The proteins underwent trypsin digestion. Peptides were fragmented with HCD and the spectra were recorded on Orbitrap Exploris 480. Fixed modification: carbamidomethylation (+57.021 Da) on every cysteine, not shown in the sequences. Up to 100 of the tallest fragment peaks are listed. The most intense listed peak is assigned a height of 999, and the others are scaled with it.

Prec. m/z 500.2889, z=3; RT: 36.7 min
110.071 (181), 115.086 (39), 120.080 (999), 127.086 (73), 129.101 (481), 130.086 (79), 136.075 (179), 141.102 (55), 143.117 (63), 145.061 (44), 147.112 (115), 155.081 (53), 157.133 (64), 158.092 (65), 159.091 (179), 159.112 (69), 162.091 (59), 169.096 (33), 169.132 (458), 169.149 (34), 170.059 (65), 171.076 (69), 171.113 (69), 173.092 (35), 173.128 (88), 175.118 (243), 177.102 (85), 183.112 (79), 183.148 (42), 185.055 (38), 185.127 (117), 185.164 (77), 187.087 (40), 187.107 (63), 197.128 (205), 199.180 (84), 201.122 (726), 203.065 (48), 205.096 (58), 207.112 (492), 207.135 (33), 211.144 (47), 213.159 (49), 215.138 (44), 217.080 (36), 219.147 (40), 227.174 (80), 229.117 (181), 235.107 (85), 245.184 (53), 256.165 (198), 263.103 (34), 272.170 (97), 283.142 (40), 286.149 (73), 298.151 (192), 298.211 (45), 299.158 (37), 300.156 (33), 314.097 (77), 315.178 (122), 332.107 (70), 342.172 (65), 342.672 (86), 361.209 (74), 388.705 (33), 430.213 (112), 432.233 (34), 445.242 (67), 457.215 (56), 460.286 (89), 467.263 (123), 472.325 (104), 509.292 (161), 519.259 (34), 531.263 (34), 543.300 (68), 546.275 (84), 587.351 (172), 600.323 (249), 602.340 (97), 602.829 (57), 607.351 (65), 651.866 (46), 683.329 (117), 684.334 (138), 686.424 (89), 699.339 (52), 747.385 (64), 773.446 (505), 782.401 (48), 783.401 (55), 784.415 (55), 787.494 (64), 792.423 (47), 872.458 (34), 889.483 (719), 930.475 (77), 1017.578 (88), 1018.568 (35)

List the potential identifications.
  VPVWKPGQFVSVR, 0.99

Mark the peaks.
Imm-F = 120.080, y1-NH3 = 158.092, Imm-W = 159.091, a2 = 169.132, y1 = 175.118, b2 = 197.128, y8^2+ = 445.242, y4 = 460.286, y12^3+ = 467.263, y9^2+ = 509.292, y5 = 607.351, y11^2+ = 651.866, y7 = 792.423, y8-NH3 = 872.458, y8 = 889.483, y9 = 1017.578